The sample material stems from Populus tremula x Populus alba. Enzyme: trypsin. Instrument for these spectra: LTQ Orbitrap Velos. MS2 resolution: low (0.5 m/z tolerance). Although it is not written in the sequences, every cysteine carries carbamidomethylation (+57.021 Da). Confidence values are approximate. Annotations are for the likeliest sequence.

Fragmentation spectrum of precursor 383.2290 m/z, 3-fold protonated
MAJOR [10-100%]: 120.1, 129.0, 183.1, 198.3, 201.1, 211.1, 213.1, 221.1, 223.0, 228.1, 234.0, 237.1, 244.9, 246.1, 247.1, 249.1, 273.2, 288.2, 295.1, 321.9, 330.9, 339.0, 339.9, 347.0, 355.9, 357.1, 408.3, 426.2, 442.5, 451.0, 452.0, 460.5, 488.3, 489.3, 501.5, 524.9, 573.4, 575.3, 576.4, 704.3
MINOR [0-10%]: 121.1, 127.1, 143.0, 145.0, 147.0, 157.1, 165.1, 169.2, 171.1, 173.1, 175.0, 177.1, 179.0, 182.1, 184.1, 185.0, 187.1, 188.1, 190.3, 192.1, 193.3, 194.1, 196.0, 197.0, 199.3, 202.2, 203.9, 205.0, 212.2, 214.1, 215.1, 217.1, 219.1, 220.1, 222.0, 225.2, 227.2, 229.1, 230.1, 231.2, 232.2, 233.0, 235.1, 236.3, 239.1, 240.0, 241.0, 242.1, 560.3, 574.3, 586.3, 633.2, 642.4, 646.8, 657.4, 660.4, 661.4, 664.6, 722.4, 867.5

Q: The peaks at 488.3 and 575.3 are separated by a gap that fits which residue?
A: The two peaks differ by 87.0; this matches serine (S), residue mass 87.0.

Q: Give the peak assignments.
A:
120.1  imm F
129.0  y1-H2O
147.0  y1
211.1  b2-NH3
228.1  b2
244.9  y4++
246.1  y2
288.2  y5++
321.9  b6-H2O++
330.9  b6++
408.3  b4-H2O
426.2  b4
452.0  b8++
488.3  y4
489.3  y4 iso1
501.5  b9++ or y9-H2O++
573.4  b5
574.3  b5 iso1
575.3  y5
576.4  y5 iso1
660.4  b6
704.3  y6-H2O
722.4  y6

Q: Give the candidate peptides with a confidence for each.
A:
1. KVPTFSLEVK, probability 0.98

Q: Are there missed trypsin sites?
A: Yes; the enzyme missed 1, after K1.